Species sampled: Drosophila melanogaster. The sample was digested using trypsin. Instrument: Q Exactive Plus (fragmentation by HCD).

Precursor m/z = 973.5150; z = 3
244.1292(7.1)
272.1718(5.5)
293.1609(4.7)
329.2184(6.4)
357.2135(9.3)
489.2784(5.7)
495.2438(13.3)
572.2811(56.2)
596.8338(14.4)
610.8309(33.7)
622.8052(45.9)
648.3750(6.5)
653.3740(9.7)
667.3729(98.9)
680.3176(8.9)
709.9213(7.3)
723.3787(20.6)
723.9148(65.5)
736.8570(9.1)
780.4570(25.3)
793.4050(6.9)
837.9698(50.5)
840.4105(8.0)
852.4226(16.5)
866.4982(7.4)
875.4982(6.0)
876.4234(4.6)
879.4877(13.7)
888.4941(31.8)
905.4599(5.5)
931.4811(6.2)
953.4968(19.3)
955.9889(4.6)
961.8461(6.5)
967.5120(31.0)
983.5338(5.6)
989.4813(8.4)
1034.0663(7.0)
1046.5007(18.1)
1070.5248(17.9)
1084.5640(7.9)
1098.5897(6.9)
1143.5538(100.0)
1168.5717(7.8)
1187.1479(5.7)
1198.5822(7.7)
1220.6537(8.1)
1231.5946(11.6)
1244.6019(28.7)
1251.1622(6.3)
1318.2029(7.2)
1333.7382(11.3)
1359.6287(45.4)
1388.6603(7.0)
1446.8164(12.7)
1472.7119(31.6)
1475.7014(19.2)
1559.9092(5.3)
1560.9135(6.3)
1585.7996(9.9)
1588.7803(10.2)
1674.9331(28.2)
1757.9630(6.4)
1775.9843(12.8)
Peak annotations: {"489.2784": "y4", "723.3787": "y6 +SF", "852.4226": "y7 +E", "989.4813": "y8 +H", "495.2438": "y8^2+", "1046.5007": "y9 +G", "1143.5538": "y10 +P", "572.2811": "y10^2+", "1244.6019": "y11 +T", "622.8052": "y11^2+", "1359.6287": "y12 +D", "680.3176": "y12^2+", "1472.7119": "y13 +I", "736.8570": "y13^2+", "1585.7996": "y14 +I", "793.4050": "y14^2+", "1251.1622": "y22^2+", "840.4105": "b8", "953.4968": "b9 +L", "1220.6537": "b12 +PGL", "610.8309": "b12^2+", "1333.7382": "b13 +L", "667.3729": "b13^2+", "1446.8164": "b14 +I", "723.9148": "b14^2+", "1559.9092": "b15 +I", "780.4570": "b15^2+", "1674.9331": "b16 +D", "837.9698": "b16^2+", "1775.9843": "b17 +T", "888.4941": "b17^2+", "1034.0663": "b20^2+ +PGH", "1098.5897": "b21^2+ +E", "1757.9630": "b17-H2O", "879.4877": "b17-H2O^2+", "967.5120": "prec-H2O^3+", "1560.9135": "b15 13C"}
What it could be:
1. AAAGFEHRLPGLLIIDTPGHESFSNLR | firm
Mods: none | Theoretical neutral mass: 2917.5199 Da | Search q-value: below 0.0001 | Precursor neutral mass: 2917.523 Da